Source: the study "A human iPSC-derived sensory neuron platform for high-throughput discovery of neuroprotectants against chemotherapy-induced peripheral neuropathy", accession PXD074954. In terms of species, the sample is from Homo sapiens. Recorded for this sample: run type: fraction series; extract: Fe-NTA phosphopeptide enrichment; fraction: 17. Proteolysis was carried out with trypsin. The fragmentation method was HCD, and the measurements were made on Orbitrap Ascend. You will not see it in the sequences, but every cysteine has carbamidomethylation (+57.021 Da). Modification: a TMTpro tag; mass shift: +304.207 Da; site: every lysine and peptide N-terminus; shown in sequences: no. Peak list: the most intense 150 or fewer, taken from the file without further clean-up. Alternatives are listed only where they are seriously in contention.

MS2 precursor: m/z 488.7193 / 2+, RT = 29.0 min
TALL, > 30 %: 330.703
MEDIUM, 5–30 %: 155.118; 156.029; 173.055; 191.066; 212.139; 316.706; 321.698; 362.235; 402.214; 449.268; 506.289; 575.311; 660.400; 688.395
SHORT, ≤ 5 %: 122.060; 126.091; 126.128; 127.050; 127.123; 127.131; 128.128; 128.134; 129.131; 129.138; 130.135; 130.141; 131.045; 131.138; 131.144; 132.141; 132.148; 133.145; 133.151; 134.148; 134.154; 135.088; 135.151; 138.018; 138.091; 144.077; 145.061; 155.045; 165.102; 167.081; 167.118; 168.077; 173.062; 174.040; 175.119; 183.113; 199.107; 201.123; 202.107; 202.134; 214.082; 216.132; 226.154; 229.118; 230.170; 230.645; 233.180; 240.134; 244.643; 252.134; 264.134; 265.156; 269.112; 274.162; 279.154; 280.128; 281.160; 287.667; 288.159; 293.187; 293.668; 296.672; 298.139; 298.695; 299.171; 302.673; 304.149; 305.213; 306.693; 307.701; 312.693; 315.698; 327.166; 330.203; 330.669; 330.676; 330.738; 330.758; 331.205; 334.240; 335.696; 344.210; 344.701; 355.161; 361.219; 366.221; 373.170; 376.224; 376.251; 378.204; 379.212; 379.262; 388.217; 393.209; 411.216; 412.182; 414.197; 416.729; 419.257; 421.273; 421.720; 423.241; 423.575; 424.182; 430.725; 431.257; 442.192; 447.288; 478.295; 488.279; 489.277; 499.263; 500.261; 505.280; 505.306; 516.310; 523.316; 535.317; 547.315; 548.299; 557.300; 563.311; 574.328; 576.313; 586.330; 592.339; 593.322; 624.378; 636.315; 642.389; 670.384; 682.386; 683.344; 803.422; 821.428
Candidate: GSGS[Phospho]LDG
Reliability: very high
Lower-ranked matches: none
Modifications: phosphorylation on S4 | Formula: C30[13C]7H63N8[15N]2O18P | Cleavages seen: 5 of 6 | Source protein: NF-kappa-B inhibitor-interacting Ras-like protein 2 (NKIRAS2, Q9NYR9) | Protein's organism: Homo sapiens
Peak identities:
- 191.07: y2
- 304.15: y3
- 362.24: b1
- 449.27: b2
- 506.29: b3
- 173.06: y2-H2O
- 373.17: y4-H3PO4
- 431.26: b2-H2O
- 575.31: b4-H3PO4
- 688.40: b5-H3PO4
- 803.42: b6-H3PO4
- 334.24: a1
- 421.27: a2
- 478.30: a3
- 305.21: intact tag
- 126.13: reporter
- 127.12: reporter
- 127.13: reporter
- 128.13: reporter
- 128.13: reporter
- 129.13: reporter
- 129.14: reporter
- 130.14: reporter
- 130.14: reporter
- 131.14: reporter
- 131.14: reporter
- 132.14: reporter
- 132.15: reporter
- 133.15: reporter
- 133.15: reporter
- 134.15: reporter
- 134.15: reporter
- 135.15: reporter
- 576.31: b4-H3PO4 iso1